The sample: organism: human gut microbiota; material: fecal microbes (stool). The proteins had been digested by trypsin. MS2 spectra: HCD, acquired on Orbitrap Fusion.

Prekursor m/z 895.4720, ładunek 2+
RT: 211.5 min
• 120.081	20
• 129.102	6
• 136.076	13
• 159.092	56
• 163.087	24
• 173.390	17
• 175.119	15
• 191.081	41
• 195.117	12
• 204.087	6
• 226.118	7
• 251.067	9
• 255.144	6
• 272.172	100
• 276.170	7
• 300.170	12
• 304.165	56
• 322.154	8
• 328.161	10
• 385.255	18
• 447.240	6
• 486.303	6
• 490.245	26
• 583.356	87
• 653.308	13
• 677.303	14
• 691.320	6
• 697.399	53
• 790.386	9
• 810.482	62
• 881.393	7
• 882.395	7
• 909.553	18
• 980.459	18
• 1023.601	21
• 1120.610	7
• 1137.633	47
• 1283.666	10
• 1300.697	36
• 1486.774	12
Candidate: [+43.0058]-FIWYNNVINPTLPR
Match probability: 90%
Modified residues: carbamylation on the N-terminus | Molecular formula: C85H124N22O21 | Precursor error: -0.9 ppm | Share of listed intensity explained: 89% | Bonds covered: 13 of 13 | Neutral mass: 1788.929 Da
Fragment ions: y2 272.172, y5 583.356, y7 810.482, imm. W 159.092, b2 304.165, y6 697.399, y10 1137.633, b1 191.081, y11 1300.697, b3 490.245, a1 163.087, y9 1023.601, imm. F 120.081, y8 909.553, b7 980.459, y3 385.255, y1 175.119, b4 653.308, imm. Y 136.076, int IW 300.170, y12 1486.774, int NNV 328.161, y11-NH3 1283.666, b6 13C 882.395, b6 881.393, y10-NH3 1120.610, a2 276.170, y4 486.303, y2-NH3 255.144